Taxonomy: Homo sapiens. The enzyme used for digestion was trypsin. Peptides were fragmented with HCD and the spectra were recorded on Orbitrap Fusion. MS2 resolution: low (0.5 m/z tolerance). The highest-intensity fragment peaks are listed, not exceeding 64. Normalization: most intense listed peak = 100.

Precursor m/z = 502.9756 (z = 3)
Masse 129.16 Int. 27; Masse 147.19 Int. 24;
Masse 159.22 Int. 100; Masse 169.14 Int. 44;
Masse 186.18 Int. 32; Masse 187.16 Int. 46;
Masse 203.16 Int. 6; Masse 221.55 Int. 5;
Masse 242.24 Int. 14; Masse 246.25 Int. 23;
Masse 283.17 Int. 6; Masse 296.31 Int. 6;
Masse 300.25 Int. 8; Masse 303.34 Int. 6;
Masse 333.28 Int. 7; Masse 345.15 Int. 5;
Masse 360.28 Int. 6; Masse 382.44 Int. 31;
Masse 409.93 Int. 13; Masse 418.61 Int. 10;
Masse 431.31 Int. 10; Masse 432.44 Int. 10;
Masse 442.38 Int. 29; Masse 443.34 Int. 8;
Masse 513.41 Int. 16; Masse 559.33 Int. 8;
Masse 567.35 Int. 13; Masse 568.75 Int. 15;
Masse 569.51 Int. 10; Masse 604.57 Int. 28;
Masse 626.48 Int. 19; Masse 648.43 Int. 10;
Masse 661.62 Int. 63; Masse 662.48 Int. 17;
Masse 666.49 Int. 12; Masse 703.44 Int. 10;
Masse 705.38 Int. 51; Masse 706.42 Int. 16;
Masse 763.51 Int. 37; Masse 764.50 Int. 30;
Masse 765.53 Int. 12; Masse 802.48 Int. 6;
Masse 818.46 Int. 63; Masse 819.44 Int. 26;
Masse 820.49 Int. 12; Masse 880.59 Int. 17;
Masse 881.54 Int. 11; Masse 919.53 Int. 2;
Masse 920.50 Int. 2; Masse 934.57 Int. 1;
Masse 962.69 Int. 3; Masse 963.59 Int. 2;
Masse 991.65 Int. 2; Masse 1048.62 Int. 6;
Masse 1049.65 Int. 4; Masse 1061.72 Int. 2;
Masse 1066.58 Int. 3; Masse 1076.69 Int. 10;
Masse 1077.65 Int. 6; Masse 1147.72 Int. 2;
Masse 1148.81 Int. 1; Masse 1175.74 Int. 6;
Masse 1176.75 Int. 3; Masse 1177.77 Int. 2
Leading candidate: GQNALRQILAPVVK - firm
Molecular formula: C67H119N21O18
Calculated mass: 1505.9042 Da
Matched intensity: 35%
Cleavages seen: 8 of 13
Protein: Ras GTPase-activating-like protein IQGAP1 (IQGAP1, P46940)
Location: 1064-1077
Observed mass: 1505.905 Da
Order not fixed by the main ion series: G1-Q2, L5-I8, P11-V12
Peak labels: 129.16 is y1-H2O+ | 147.19 is y1+ | 169.14 is b2-NH3+ | 186.18 is b2+ | 246.25 is y2+ | 283.17 is b3-NH3+ | 300.25 is b3+ | 432.44 is b8-H2O++ | 442.38 is y4+ | 443.34 is y4+ isotope | 513.41 is y5+ | 568.75 is y10++ | 604.57 is y11++ | 626.48 is y6+ | 661.62 is y12++ | 1048.62 is b10-NH3+ | 1049.65 is b10-NH3+ isotope